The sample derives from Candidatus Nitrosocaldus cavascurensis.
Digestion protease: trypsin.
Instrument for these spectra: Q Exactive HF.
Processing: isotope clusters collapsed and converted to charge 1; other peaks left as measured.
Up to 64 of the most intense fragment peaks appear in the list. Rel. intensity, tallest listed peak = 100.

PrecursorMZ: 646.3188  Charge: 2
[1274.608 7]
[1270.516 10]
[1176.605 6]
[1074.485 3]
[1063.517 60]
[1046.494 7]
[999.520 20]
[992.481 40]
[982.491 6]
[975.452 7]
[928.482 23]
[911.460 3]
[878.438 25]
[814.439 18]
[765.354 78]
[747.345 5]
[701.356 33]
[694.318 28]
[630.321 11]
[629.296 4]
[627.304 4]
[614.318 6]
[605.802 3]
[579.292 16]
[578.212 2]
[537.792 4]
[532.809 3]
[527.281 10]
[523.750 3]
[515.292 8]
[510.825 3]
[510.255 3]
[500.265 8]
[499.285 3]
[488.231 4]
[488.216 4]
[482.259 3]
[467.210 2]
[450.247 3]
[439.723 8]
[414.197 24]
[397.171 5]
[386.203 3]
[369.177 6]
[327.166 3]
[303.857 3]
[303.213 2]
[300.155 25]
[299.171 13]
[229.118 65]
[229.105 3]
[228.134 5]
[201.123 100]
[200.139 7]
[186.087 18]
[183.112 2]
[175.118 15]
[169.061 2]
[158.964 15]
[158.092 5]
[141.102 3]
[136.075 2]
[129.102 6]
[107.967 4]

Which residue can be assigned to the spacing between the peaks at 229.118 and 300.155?
The residue matching the gap of 71.037 is alanine (A), residue mass 71.037.

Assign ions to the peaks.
{"y1": 175.12, "y2": 303.21, "y3": 450.25, "y4": 579.29, "y5": 694.32, "y6": 765.35, "y7": 878.44, "y7++": 439.72, "y8": 992.48, "y9": 1063.52, "y10": 1176.61, "b2": 229.12, "b3": 300.16, "b4": 414.20, "b5": 527.28, "y1-NH3": 158.09, "y4-CH4SO": 515.29, "y5-CH4SO": 630.32, "y6-CH4SO": 701.36, "y6-H2O": 747.35, "y7-CH4SO": 814.44, "y8-CH4SO": 928.48, "y8-NH3": 975.45, "y8-NH3++": 488.23, "y9-CH4SO": 999.52, "y9-NH3": 1046.49, "y9-NH3++": 523.75, "b4-NH3": 397.17, "b5-NH3": 510.26, "a2": 201.12, "a4": 386.20, "a5": 499.29, "precursor-CH4SO++": 614.32, "internal AN": 186.09, "internal NL-CO": 200.14, "internal NL": 228.13, "internal IAN": 299.17}

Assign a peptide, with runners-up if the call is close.
DIANLADEM[Oxidation]KR
Reliability: secure

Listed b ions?
b2, b3, b4 and b5.

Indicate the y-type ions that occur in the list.
y1, y2, y3, y4, y5, y6, y7, y8, y9 and y10.

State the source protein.
Poly(3-hydroxyalkanoate) polymerase subunit PhaE (NCAV_1528, A0A2K5ASS2), residues 160 to 170.